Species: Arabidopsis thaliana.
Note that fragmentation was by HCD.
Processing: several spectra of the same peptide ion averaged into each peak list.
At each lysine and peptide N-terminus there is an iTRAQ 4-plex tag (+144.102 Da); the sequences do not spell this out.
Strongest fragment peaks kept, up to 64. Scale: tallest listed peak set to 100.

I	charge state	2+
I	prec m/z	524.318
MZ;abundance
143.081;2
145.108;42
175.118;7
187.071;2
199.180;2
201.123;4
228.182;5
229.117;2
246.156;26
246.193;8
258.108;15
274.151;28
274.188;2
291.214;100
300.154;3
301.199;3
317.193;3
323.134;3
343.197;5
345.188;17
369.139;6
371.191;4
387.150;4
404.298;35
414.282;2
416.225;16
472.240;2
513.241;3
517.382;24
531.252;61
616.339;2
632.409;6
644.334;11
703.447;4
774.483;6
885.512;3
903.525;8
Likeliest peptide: EAADLIK (confidence 0.80); alternatively EAADLLK (confidence 0.15)
Matched peaks (top candidate): 291.21 is y1; 404.30 is y2; 517.38 is y3; 632.41 is y4; 703.45 is y5; 774.48 is y6; 274.15 is b1; 345.19 is b2; 416.23 is b3; 531.25 is b4; 644.33 is b5; 274.19 is y1-NH3; 513.24 is b4-H2O; 246.16 is a1; 317.19 is a2; 616.34 is a5; 143.08 is internal-AA; 187.07 is internal-AD; 201.12 is internal-DL-CO; 229.12 is internal-DL; 258.11 is internal-AAD; 300.15 is internal-ADL; 371.19 is internal-AADL; 145.11 is tag ion